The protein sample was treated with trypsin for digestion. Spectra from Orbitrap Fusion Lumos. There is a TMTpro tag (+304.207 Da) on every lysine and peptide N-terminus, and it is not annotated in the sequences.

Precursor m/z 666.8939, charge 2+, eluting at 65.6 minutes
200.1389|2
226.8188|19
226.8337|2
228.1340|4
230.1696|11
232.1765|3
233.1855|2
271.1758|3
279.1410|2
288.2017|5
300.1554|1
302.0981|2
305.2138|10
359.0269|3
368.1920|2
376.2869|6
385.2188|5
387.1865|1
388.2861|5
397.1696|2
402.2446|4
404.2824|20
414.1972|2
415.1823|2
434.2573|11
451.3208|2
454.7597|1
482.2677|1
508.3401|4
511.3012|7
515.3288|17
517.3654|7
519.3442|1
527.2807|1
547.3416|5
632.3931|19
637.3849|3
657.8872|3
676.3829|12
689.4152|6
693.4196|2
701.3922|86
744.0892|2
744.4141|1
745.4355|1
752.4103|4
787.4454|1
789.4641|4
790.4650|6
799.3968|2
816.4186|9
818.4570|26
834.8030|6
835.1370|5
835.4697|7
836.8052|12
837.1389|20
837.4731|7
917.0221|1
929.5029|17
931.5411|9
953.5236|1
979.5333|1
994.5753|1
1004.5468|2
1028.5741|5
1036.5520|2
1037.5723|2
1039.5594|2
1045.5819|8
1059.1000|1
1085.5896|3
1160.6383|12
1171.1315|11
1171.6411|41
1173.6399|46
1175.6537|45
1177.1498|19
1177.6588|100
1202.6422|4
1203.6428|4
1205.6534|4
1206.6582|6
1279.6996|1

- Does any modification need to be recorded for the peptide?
  Yes, this peptide has deamidation on Q5.

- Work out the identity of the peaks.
  271.1758  y2-NH3
288.2017  y2
300.1554  internal GQ[+0.9840]I
302.0981  internal DGQ[+0.9840]
305.2138  whole tag
376.2869  a1
385.2188  y3-NH3
402.2446  y3
404.2824  b1
414.1972  internal GQ[+0.9840]IN
415.1823  internal IDGQ[+0.9840]
515.3288  y4
517.3654  b2
632.3931  b3
657.8872  precursor-H2O++
689.4152  b4
701.3922  y6
790.4650  a5
799.3968  y7-NH3
816.4186  y7
818.4570  b5
929.5029  y8
931.5411  b6
1045.5819  b7

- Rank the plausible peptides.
  VIDGQ[+0.9840]INLR
Est. probability: 0.99
Not ruled out: none close

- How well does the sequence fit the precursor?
  Using the theoretical m/z of 666.8940, one obtains an error of -0.1 ppm.

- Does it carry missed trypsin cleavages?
  No.

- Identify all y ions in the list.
  y2, y3, y4, y6, y7 and y8.